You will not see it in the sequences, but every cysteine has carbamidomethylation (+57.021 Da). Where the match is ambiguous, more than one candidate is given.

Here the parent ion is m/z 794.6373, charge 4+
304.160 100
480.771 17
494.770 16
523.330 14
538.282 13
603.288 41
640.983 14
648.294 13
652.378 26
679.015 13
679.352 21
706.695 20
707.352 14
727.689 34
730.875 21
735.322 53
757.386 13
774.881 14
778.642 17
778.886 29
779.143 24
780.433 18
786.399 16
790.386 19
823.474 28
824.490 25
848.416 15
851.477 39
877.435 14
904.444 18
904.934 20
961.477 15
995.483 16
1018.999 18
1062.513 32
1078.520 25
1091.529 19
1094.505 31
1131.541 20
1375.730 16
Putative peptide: RLPGVEQAHSCFGRPDIIM[Oxidation]FISTQDER (confidence 99%)
Monoisotopic mass: 3174.5339 Da
Precursor error: -4.3 ppm
Bond coverage: 13 of 26
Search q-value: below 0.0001
Neutral mass: 3174.520 Da
Annotation:
y2: 304.160
y5: 648.294
y6: 735.322
y7: 848.416
y8: 995.483
y18++: 1094.505
b5: 523.330
b6: 652.378
b7: 780.433
b8: 851.477
b9++: 494.770
b10++: 538.282
b16++: 904.444
b16+++: 603.288
b17+++: 640.983
b19+++: 727.689
y18-CH4SO++: 1062.513
a8: 823.474
p-CH4SO++++: 778.642
p-NH3++++: 790.386
p-CH4SO++++ isotope: 778.886
p-CH4SO++++ 2nd isotope: 779.143

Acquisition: Organism of origin: Nitrospira moscoviensis. Protein cleavage by trypsin. MS instrument: Q Exactive.